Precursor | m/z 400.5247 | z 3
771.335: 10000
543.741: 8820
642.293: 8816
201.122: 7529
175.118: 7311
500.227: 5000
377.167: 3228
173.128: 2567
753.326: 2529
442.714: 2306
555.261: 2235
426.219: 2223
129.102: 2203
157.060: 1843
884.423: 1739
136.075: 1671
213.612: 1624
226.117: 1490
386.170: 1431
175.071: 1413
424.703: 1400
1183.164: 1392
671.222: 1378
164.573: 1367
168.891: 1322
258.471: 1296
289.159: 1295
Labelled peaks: 175.118 y1; 289.159 y2; 426.219 y3; 213.612 y3^2; 555.261 y4; 642.293 y5; 771.335 y6; 386.170 y6^2; 884.423 y7; 442.714 y7^2; 500.227 y8^2; 543.741 y9^2; 201.122 b2; 753.326 y6-H2O; 377.167 y6-H2O^2; 173.128 a2
Candidate sequences: {"ISDIESEHNR": "firm"}
Modifications: none | Monoisotopic mass: 1198.5578 Da | Share of listed intensity explained: 80% | Backbone bonds with an ion: 9 of 9 | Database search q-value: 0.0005 | From protein: Putative XPB associated nuclease Bax1 (bax1, A0A060HLY1) | Taxon: Nitrososphaera viennensis | Residues the ladder does not order: none

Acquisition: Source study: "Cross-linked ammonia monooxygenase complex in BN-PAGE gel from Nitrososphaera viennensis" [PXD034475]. Material from Nitrososphaera viennensis EN76 was analysed. Sample conditions: strain: EN76; material: membrane protein complex (ammonia monooxygenase band); treatment: DSSO cross-linking; medium: freshwater medium with ammonium chloride and pyruvate, continuous culture; extract: DDM membrane extract, BN-PAGE band 7. Enzyme: trypsin. The measurements used Q Exactive HF as the mass spectrometer and HCD for fragmentation.